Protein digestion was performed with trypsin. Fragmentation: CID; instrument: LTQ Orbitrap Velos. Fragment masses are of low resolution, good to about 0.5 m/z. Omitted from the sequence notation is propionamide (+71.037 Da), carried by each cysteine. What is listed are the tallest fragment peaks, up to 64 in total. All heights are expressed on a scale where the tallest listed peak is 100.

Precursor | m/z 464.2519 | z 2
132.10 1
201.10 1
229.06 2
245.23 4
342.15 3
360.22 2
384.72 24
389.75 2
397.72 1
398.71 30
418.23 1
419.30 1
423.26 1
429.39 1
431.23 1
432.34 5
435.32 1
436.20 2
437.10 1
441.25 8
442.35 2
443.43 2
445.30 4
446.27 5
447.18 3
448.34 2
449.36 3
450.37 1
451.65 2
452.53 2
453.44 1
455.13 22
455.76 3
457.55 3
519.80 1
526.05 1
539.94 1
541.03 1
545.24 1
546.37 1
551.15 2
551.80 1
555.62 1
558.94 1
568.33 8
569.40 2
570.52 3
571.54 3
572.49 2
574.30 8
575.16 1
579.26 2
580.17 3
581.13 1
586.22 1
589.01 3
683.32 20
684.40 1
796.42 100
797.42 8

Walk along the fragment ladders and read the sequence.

With m/z 464.2519 and charge 2+, the precursor has a neutral mass of 926.489 Da.

b series read N-terminus first; origin at a proton (1.007):
b ion 342.15: +341.14 = residues not identified by this step
b ion 568.33: +226.18 = a mass that would fit E + P, or L/I + L/I
b ion 683.32: +114.99 = D
b ion 796.42: +113.10 = L/I
Interval from the last b ion to the full peptide (MH+ less H2O): 113.07 = L/I

Partial sequence: [gap 341.14][gap 226.18]DLL. Any L could be I.

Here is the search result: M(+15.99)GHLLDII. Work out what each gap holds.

341.14 = M(+15.99)GH (calculated 341.116)
226.18 = LL (calculated 226.168)
The peptide's calculated mass is 926.490 Da.

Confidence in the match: 0.99
Assignments: 245.23 [y2] | 342.15 [b3] | 398.71 [b7(2+)] | 568.33 [b5] | 569.40 [b5 isotope] | 683.32 [b6] | 684.40 [b6 isotope] | 796.42 [b7] | 797.42 [b7 isotope]